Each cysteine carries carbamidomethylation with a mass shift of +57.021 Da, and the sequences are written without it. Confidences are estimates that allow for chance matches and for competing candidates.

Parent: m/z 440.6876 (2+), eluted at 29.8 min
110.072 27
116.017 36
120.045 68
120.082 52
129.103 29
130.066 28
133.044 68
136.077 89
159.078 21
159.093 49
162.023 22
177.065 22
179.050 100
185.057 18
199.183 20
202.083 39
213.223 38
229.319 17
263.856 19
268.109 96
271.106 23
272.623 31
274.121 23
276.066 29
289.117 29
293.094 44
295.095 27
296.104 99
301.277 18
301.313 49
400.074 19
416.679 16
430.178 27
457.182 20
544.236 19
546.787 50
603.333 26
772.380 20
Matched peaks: 179.050 is y1; 293.094 is y2; 202.083 is b2; 289.117 is b3; 276.066 is y2-NH3; 185.057 is b2-NH3; 271.106 is b3-H2O; 457.182 is b4-H2O; 133.044 is imm C(cam); 159.093 is imm W
Call: SNSWLNC 99%
Monoisotopic mass: 879.3545 Da
Precursor error: +7.0 ppm
Explained intensity: 29%
Cleavages seen: 4 of 6
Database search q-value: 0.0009
Source protein: Stromelysin-1 (MMP3, P08254)
Residues the ladder does not order: S1-N2, W4-L5

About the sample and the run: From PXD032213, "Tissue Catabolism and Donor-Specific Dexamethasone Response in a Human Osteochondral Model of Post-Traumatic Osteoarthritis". Sample species: Homo sapiens. Sample details: material: explant culture medium; clinical group: normal (Collins grade 0-1); treatment: no treatment; time: pooled medium days 3-21; medium: low-glucose phenol red-free DMEM. Protein cleavage by trypsin. For these measurements the instrument was Q Exactive HF-X and fragmentation was done by HCD.